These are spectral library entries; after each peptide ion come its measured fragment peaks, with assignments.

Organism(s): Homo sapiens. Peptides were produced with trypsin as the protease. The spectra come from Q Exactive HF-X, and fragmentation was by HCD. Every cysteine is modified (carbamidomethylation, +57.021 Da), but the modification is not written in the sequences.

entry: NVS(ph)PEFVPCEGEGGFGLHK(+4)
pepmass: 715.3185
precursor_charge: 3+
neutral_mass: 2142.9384
productMz: [211.04,214.12,227.10,230.10,258.09,265.06,266.11,270.19,283.14,288.20,296.12,360.21,374.17,381.12,387.13,394.10,443.19,444.15,445.24,458.30,473.24,509.24,513.18,514.26,541.17,542.26,552.24,573.20,597.78,605.37,607.21,628.31,637.30,639.28,641.33,645.80,646.30,651.32,656.31,662.39,695.84,719.42,720.43,727.37,738.34,754.28,755.37,848.45,853.35,887.46,904.47,905.48,943.51,1004.43,1016.51,1034.51,1141.47,1159.49,1194.54,1273.58,1274.60,1290.59,1291.61,1390.66]
height: [5,15,19,19,27,6,10,8,27,21,31,6,32,15,24,10,12,6,13,11,15,6,7,10,6,24,6,11,8,7,7,7,13,9,6,13,78,9,23,8,8,42,13,8,16,8,59,12,8,8,7,48,6,8,14,28,10,7,15,11,6,15,100,6]
ion: [null,"b2","int PE","int PC-CO","int PC","int S(ph)P",null,"y2-H2O","b3-H3PO4","y2",null,"y7²⁺","int PEF","b3","int PCE","int S(ph)PE",null,"int PCEG",null,"y4","int PEFV","b5-H3PO4",null,null,"int S(ph)PEF",null,null,"int PCEGE","y11²⁺","y5","b5",null,"y12-H2O²⁺",null,null,null,"y12²⁺",null,"b6-H3PO4","y6","y13²⁺","y7",null,null,null,"b6","b7-H3PO4","y8","b7","y9-H2O",null,"y9",null,null,"y10-H2O","y10",null,null,"y11","y12-H2O",null,null,"y12","y13"]
Confidence: 0.99

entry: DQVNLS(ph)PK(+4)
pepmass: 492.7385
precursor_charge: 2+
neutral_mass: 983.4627
productMz: [202.08,209.06,210.04,211.11,214.12,216.10,226.08,227.07,230.18,238.12,244.09,247.18,248.19,260.19,280.13,297.15,298.14,299.20,300.19,300.26,308.12,316.21,317.21,325.15,326.14,327.19,343.16,345.21,363.13,377.23,377.73,388.20,396.22,396.71,397.22,414.18,415.19,426.23,429.29,430.30,437.19,475.22,510.29,526.32,527.31,528.28,543.33,544.34,555.31,625.29,625.39,626.38,640.39,641.30,642.30,642.41,643.41,652.30,740.38,741.39,754.44,781.45,852.42,879.42]
height: [3,11,7,2,4,8,18,29,7,6,100,8,41,2,14,8,7,2,4,7,3,3,20,5,2,2,6,2,2,4,3,6,6,9,3,2,15,11,3,25,2,2,2,3,10,3,6,46,5,9,5,7,2,3,21,11,85,3,6,36,9,4,4,2]
ion: [null,null,null,null,"int VN","a2","b2-H2O","b2-NH3","y2-H2O",null,"b2",null,"y2",null,null,null,null,null,null,null,null,null,"y3-H3PO4","b3-H2O","b3-NH3",null,"b3",null,null,null,null,null,null,null,null,null,"y3",null,null,"y4-H3PO4",null,null,null,null,null,"y4",null,"y5-H3PO4",null,"y5-NH3",null,null,null,null,null,null,"y6-H3PO4",null,null,"y6",null,null,"y7-NH3",null]
Confidence: 0.99

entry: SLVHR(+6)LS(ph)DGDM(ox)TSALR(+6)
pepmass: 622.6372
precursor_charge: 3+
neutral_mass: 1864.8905
productMz: [201.12,217.13,245.13,300.19,300.26,328.21,365.26,434.72,448.76,452.29,490.25,509.25,517.27,534.78,535.27,541.60,541.91,553.34,561.30,568.64,568.98,574.26,583.98,589.98,592.80,634.34,636.38,641.79,648.29,650.32,666.34,669.33,694.36,700.37,702.87,711.87,715.34,726.36,734.87,751.87,752.41,754.36,760.36,760.86,762.86,763.36,769.37,770.38,772.38,775.90,783.86,784.41,801.40,808.43,811.88,812.35,833.40,857.40,868.44,872.43,1036.48,1068.54,1105.57,1198.52]
height: [83,42,14,21,11,80,12,12,12,46,15,12,10,17,10,22,19,41,11,24,31,15,13,31,17,20,27,12,12,12,25,28,13,16,80,10,17,11,86,20,95,10,10,11,11,100,10,12,13,10,17,76,15,25,11,30,17,28,10,19,13,10,10,25]
ion: ["b2",null,null,"b3",null,null,"y3",null,"b8-H3PO4²⁺","y4",null,null,null,"b10-H3PO4²⁺",null,null,null,"y5",null,null,null,null,null,"precursor-H3PO4³⁺",null,null,"y6-CH4SO",null,"b11-H2O²⁺",null,"y12-H3PO4²⁺",null,null,"y6",null,null,"y12²⁺",null,"y13-H3PO4²⁺","y13-CH4SO²⁺",null,null,null,null,null,null,null,null,null,null,"y13²⁺","y14-H3PO4²⁺","y14-CH4SO²⁺","y8-CH4SO",null,null,"y14²⁺",null,null,"y8",null,"b10-H3PO4",null,null]
Confidence: 0.99